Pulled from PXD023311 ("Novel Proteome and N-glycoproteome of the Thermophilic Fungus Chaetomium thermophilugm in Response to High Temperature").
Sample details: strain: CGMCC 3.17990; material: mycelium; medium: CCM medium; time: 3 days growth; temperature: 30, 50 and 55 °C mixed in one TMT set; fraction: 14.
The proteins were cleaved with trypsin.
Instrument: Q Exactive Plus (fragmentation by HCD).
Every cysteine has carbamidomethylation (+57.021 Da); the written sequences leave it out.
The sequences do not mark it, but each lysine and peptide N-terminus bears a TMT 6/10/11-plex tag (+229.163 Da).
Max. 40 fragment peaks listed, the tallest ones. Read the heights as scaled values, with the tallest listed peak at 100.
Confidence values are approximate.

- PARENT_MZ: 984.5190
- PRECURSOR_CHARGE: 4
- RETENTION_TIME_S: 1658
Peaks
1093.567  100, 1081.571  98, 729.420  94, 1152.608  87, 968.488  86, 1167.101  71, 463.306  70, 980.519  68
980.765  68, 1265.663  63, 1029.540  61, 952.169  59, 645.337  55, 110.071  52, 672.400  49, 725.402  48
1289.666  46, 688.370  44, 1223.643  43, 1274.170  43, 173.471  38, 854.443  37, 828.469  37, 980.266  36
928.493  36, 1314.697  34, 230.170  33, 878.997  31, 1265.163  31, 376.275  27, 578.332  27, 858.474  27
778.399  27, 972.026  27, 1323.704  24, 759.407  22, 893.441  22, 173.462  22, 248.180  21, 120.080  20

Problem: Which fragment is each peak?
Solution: y1 at 376.275; y2 at 463.306; y3 at 578.332; y4 at 725.402; y5 at 854.443; y6 at 968.488; y7 at 1081.571; y8 at 1152.608; y9 at 1289.666; y9^2 at 645.337; b4 at 688.370; b5 at 759.407; b6 at 858.474; b8^2 at 672.400; b9^2 at 729.420; b11^2 at 828.469; b12^2 at 878.997; b14^2 at 972.026; b15^2 at 1029.540; b16^2 at 1093.567; b17^2 at 1167.101; b18^2 at 1223.643; b19^2 at 1274.170; b20^2 at 1323.704; b21^3 at 928.493; b22^3 at 952.169; b19-18^2 at 1265.163; b19-17^2 at 1265.663; b20-18^2 at 1314.697; precursor-17^4 at 980.266; imm(H) at 110.071; imm(F) at 120.080; tag ion at 230.170; precursor-17^4 13C at 980.519; precursor-17^4 13C2 at 980.765

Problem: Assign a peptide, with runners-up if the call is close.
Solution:
1) TELDAVQKNPTTGEDQFITVHALNEFDSK | 99%

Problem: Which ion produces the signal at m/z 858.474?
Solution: The signal at m/z 858.474 corresponds to b6, namely the first 6 residues (TELDAV), charge 1+.

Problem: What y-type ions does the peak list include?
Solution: y1, y2, y3, y4, y5, y6, y7, y8 and y9.

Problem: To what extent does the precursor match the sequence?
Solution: The m/z should be 984.5215 in theory, so the error is -2.5 ppm.